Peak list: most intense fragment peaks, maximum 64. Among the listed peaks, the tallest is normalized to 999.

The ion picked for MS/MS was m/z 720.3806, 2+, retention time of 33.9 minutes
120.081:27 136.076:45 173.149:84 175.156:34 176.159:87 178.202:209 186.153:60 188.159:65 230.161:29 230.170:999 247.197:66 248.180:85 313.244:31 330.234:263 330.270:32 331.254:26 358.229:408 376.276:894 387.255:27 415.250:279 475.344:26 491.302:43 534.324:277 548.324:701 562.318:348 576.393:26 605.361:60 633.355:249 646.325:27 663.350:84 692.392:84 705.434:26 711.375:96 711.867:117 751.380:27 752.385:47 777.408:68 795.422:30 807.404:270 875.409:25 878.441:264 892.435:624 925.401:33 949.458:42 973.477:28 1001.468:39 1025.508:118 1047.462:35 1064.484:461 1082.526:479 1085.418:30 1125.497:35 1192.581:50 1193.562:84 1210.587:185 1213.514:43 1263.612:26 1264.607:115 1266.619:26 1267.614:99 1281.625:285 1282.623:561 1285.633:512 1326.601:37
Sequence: (+229.16)-QGFASGDGDK(+229.16) - very high, 99%
Mods: a TMT 6/10/11-plex tag on the N-terminus and a TMT 6/10/11-plex tag on K10
Calculated mass: 1438.7458 Da
Bond coverage: 8 of 9
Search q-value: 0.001
Protein: Aspartate aminotransferase, mitochondrial (Got2, P05202)
Location: 247-256
Protein's organism: Mus musculus
Neutral mass: 1438.747 Da
Ion assignments:
tag ion 230.170
y1 376.276
y3 548.324
b7 892.435
y9 1082.526
b9 1064.484
b1 358.229
b3 562.318
b2 415.250
a3 534.324
y6 807.404
y7 878.441
a1 330.234
b4 633.355
y8 1025.508
precursor-NH3++ 711.867
precursor-H2O++ 711.375
y4 663.350
b6 777.408
a4 605.361
y2 491.302
b8 949.458
b9-NH3 1047.462
imm F 120.081
a2 387.255
y4-NH3 646.325
b7-NH3 875.409

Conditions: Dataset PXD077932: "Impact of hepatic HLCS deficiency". The sample was sourced from Mus musculus. Proteolysis was carried out with trypsin. Fragmentation: HCD; instrument: Orbitrap Fusion Lumos.